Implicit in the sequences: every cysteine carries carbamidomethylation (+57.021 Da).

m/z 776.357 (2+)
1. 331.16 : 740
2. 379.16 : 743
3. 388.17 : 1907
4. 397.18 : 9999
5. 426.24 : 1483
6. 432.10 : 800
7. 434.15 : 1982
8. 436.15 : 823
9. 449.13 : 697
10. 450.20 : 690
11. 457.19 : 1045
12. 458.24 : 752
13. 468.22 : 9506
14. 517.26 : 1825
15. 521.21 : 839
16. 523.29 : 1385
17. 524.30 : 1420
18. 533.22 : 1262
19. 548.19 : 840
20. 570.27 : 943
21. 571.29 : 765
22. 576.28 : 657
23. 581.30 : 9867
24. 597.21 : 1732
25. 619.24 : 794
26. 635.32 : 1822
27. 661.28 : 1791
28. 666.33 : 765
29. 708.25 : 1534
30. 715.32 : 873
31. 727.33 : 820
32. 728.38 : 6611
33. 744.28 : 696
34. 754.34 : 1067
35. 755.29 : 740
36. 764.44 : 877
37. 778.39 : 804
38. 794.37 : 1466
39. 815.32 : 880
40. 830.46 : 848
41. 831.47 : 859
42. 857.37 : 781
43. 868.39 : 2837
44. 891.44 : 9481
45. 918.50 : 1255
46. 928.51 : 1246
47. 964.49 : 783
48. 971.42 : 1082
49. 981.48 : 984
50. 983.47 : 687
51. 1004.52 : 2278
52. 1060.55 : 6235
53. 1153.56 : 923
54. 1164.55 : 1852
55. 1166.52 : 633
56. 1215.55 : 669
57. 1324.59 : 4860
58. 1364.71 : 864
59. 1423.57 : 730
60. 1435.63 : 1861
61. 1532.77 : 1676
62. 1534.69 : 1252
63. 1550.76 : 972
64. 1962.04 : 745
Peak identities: 397.18 -> y4, 468.22 -> y5, 581.30 -> y6, 728.38 -> y7, 891.44 -> y8, 1004.52 -> y9, 1164.55 -> y10, 1324.59 -> y11, 388.17 -> b3, 548.19 -> b4, 661.28 -> b5, 971.42 -> b7, 450.20 -> y5-18, 1435.63 -> y12-17, 434.15 -> CCL internal, 449.13 -> QCC internal, 597.21 -> CCLY internal
Match: VQCCLYFIAPSGH - 99%
Formula: C69H102N18O19S2
Monoisotopic mass: 1550.7010 Da
Intensity explained: 56%
Cleavages seen: 8 of 12
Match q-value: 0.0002
Protein's organism: Homo sapiens
Observed mass: 1550.699 Da
Specificity: one end was not made by the enzyme

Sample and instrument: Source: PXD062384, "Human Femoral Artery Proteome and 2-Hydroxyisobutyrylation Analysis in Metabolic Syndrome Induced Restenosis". The origin of the sample is Homo sapiens. The digesting enzyme was trypsin. Tandem mass spectra were obtained on timsTOF Pro. The software merged each recognised isotope cluster into one peak at charge 1.